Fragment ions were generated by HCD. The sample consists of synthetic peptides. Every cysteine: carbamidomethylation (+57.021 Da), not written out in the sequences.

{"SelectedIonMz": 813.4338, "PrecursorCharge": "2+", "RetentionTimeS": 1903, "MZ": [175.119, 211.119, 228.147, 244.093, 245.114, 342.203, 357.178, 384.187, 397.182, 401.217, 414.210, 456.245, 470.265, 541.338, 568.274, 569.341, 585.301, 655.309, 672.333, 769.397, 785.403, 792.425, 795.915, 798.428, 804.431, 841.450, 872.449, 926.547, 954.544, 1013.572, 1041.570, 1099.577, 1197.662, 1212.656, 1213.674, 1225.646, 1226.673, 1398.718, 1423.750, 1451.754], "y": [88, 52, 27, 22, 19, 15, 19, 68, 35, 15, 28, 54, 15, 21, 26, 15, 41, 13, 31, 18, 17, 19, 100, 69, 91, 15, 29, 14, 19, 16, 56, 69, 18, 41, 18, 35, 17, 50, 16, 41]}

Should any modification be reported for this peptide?
Nope.

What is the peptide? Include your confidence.
1) ARGEIGGLSLSPSPER (high)

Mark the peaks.
175.119 (y1+); 401.217 (y3+); 585.301 (y5+); 672.333 (y6+); 785.403 (y7+); 872.449 (y8+); 1099.577 (y11+); 1212.656 (y12+); 1398.718 (y14+); 228.147 (b2+); 414.210 (b4+); 841.450 (b9+); 954.544 (b10+); 1041.570 (b11+); 1225.646 (b13+); 1451.754 (b15+); 384.187 (y3-NH3+); 568.274 (y5-NH3+); 655.309 (y6-NH3+); 769.397 (y15-NH3++); 211.119 (b2-NH3+); 397.182 (b4-NH3+); 926.547 (a10+); 1013.572 (a11+); 1197.662 (a13+); 1423.750 (a15+); 804.431 (parent-H2O++); 357.178 (GEIG internal)

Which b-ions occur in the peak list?
b2, b4, b9, b10, b11, b13 and b15.

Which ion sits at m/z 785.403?
m/z 785.403 is assigned as y7+, that is, the last 7 residues (LSPSPER), charge 1+.

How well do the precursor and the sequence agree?
With a calculated m/z of 813.4339, the error comes to -0.1 ppm.